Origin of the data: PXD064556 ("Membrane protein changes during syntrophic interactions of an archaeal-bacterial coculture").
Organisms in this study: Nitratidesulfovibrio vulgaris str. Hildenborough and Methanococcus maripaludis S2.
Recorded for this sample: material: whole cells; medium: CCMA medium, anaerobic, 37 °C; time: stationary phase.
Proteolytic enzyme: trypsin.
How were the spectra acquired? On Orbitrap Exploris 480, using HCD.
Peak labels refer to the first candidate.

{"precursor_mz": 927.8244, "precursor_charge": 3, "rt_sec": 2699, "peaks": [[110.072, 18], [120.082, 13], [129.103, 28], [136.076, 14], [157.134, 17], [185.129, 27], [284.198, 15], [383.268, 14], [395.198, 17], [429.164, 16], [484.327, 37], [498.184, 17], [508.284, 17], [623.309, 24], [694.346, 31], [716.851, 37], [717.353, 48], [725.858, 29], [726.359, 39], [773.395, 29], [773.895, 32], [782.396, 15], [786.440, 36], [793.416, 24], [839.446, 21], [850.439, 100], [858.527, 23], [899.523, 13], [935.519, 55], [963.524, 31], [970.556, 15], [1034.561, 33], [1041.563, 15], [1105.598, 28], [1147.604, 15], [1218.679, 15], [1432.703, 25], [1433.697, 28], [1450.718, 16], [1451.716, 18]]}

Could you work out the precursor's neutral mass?
2780.451 Da = 3 × (m/z − 1.00728).

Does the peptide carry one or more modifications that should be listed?
Yes, specifically oxidation on M25.

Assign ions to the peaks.
* 395.198 = y3
* 508.284 = y4
* 623.309 = y5
* 694.346 = y6
* 793.416 = y7
* 850.439 = y8
* 963.524 = y9
* 1034.561 = y10
* 1105.598 = y11
* 1218.679 = y12
* 284.198 = b3
* 383.268 = b4
* 935.519 = b9
* 1147.604 = b11
* 1450.718 = b14
* 725.858 = b14 2+
* 782.396 = b15 2+
* 129.103 = y1-H2O
* 786.440 = y8-CH4SO
* 899.523 = y9-CH4SO
* 970.556 = y10-CH4SO
* 1432.703 = b14-H2O
* 716.851 = b14-H2O 2+
* 773.395 = b15-H2O 2+
* 157.134 = int(IA-CO)
* 185.129 = int(IA)
* 429.164 = int(PDTD)
* 110.072 = imm(H)
* 717.353 = b14-H2O 2+ 13C
* 726.359 = b14 2+ 13C
* 773.895 = b15-H2O 2+ 13C
* 1433.697 = b14-H2O 13C
* 1451.716 = b14 13C

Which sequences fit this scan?
AVLVLGHMNPDTDSIIAAIGVADLM(ox)TK
Match probability: 99%

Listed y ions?
y3, y4, y5, y6, y7, y8, y9, y10, y11 and y12.

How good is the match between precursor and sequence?
The deviation from the calculated m/z of 927.8224 is +2.2 ppm.

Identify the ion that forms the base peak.
The identity of the m/z 850.439 peak is y8: the last 8 residues (GVADLMTK), charge 1+.

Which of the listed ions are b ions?
b3, b4, b9, b11, b14 and b15.